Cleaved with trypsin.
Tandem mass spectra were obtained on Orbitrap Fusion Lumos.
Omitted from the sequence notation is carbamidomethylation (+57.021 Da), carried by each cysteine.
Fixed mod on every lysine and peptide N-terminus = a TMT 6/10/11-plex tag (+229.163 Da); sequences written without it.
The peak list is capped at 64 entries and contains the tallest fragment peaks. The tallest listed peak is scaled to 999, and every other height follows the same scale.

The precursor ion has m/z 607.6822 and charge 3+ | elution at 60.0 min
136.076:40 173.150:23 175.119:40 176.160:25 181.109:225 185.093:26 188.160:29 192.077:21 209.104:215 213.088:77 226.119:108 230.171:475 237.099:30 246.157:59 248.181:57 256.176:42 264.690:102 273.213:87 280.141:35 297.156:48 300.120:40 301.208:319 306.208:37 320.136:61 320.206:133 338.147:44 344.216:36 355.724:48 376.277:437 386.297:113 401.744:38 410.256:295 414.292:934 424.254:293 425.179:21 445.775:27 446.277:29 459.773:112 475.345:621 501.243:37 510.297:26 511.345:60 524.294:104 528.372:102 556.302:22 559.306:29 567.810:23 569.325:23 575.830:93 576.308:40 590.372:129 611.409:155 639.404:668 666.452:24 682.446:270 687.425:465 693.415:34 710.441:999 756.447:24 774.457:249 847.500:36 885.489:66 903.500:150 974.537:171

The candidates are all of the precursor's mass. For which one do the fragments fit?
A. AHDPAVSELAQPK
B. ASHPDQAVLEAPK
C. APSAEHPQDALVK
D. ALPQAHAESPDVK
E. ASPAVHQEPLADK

It's D: ALPQAHAESPDVK. Matched b and y fragment ions: 2 for A, 2 for B, 3 for C, 19 for D and 3 for E.

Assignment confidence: near certain
Identified fragments:
710.441 → b5
414.292 → b2
639.404 → b4
475.345 → y2
230.171 → intact tag
687.425 → y4
376.277 → y1
301.208 → b1
424.254 → b6^2
682.446 → a5
774.457 → y5
181.109 → AH-28 internal
209.104 → AH internal
974.537 → y7
611.409 → a4
903.500 → y6
590.372 → y3
386.297 → a2
459.773 → b7^2
226.119 → PQ internal
524.294 → b8^2
273.213 → a1
213.088 → PD internal
885.489 → y6-18
320.136 → HAE-18 internal
511.345 → b3
297.156 → PQA internal
338.147 → HAE internal
300.120 → SPD internal
847.500 → b6
344.216 → y4^2
280.141 → AHA internal
693.415 → b5-17
185.093 → SP internal
756.447 → y5-18
567.810 → b9^2
556.302 → y8^2
425.179 → HAES internal